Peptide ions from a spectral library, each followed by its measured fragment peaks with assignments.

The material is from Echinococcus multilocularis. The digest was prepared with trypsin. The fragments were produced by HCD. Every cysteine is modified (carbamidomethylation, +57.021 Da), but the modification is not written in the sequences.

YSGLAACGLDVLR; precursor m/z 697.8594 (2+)
101.072 | 8.40
110.072 | 9.78
120.081 | 17.61
129.102 | 18.05
133.044 | 6.97 imm(C(cam))
136.076 | 81.20 imm(Y)
143.118 | 14.33 GL-CO internal
147.113 | 10.06
171.113 | 13.78 GL internal
171.149 | 20.25
173.129 | 39.72
175.119 | 33.28 y1
178.086 | 8.25
201.123 | 15.92
215.747 | 26.78
223.108 | 25.27 a2
233.092 | 17.61 b2-H2O
242.151 | 8.26 GLA internal
244.165 | 15.34
251.101 | 19.70 b2
258.146 | 24.57 SGL internal
288.203 | 8.97 y2
290.114 | 70.41 b3-H2O
302.627 | 7.14
302.672 | 9.58
308.124 | 26.98 b3
311.171 | 6.62
329.183 | 18.42 SGLA internal
387.273 | 29.32 y3
393.213 | 22.18
502.299 | 11.83 y4
672.405 | 35.42 y6
832.434 | 62.40 y7
903.472 | 86.47 y8
910.370 | 12.19
974.508 | 100.00 y9
1087.586 | 8.34 y10
1144.609 | 20.54 y11
1195.501 | 9.91
1231.654 | 7.65 y12
P(correct): 99%

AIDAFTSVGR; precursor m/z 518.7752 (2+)
72.081 | 2.93 imm(V)
84.045 | 1.52
86.097 | 56.88 imm(L/I)
86.103 | 1.42
94.710 | 2.00
112.087 | 1.79 imm(R-NH3)
120.081 | 10.67 imm(F)
129.103 | 1.70
136.075 | 1.79
157.134 | 100.00 a2
158.092 | 3.63 y1-NH3
159.077 | 2.47 DA-CO internal
172.108 | 1.41
175.119 | 7.94 y1
185.129 | 26.22 b2
187.071 | 3.78 DA internal
215.114 | 2.58 y2-NH3
215.773 | 12.16
229.118 | 5.06 ID internal
232.140 | 3.73 y2
258.108 | 1.55
289.119 | 1.50
300.156 | 23.65 b3
302.656 | 6.63
314.181 | 1.69 y3-NH3
328.151 | 2.24
331.209 | 4.30 y3
334.139 | 2.79 DAF internal
343.200 | 1.65 a4
371.193 | 2.11 b4
418.241 | 11.85 y4
486.200 | 1.94
501.277 | 1.59 y5-H2O
648.348 | 2.95 y6-H2O
666.357 | 24.45 y6
667.369 | 5.25
719.380 | 1.52 y7-H2O
737.393 | 21.68 y7
834.409 | 3.67 y8-H2O
852.420 | 43.90 y8
P(correct): 99%

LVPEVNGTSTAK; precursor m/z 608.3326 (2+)
84.045 | 13.96 imm(E-H2O)
84.081 | 21.07 imm(K-NH3)
86.097 | 46.97 imm(L/I)
101.071 | 7.03
110.072 | 19.01
129.066 | 8.52
129.103 | 31.05 y1-H2O
130.086 | 20.43 y1-NH3
136.076 | 22.85
147.113 | 37.11 y1
166.061 | 13.99
173.128 | 10.52
183.113 | 9.84
185.165 | 75.44 a2
199.108 | 73.49 PE-CO internal
209.103 | 8.56
213.160 | 16.15 b2
215.872 | 8.14
215.897 | 30.71
218.151 | 9.76 y2
223.155 | 6.96
227.103 | 98.29 PE internal
234.125 | 11.18
251.151 | 32.59
302.648 | 21.88
310.176 | 8.28
326.171 | 25.71 VPE internal
406.231 | 9.30 y4
493.250 | 12.73 y10-H2O++
502.257 | 100.00 y10++
551.273 | 16.58
564.296 | 24.60 y6
678.342 | 48.58 y7
734.333 | 11.43
777.409 | 82.76 y8
888.435 | 7.32
906.457 | 39.72 y9
907.448 | 9.01
964.485 | 11.58
1003.508 | 47.61 y10
P(correct): 99%

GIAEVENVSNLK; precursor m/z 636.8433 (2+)
102.056 | 7.57 imm(E)
110.072 | 12.08
120.081 | 17.99
129.102 | 31.35 y1-H2O
130.086 | 11.02 y1-NH3
136.076 | 10.08
143.118 | 100.00 a2
147.113 | 19.70 y1
171.113 | 63.28 b2
173.092 | 17.68 AE-CO internal
173.128 | 9.37
175.119 | 7.42
183.112 | 6.86
197.128 | 5.57
200.139 | 6.56
201.087 | 42.63 AE internal
201.122 | 12.20 EV-CO internal
214.119 | 6.04 NV internal
215.139 | 7.60
216.324 | 14.16
229.119 | 8.89 EV internal
242.149 | 27.20 b3
243.134 | 6.20
244.166 | 15.67
260.196 | 12.89 y2
263.102 | 10.19
300.155 | 10.09 AEV internal
302.655 | 8.24
343.158 | 9.01 VEN internal
343.199 | 5.67 a4
371.190 | 9.55 b4
374.238 | 8.81 y3
377.192 | 10.15
461.272 | 31.69 y4
560.341 | 9.75 y5
674.382 | 25.63 y6
803.425 | 35.38 y7
902.491 | 32.28 y8
1031.551 | 10.90
1102.569 | 15.86 y10
P(correct): 99%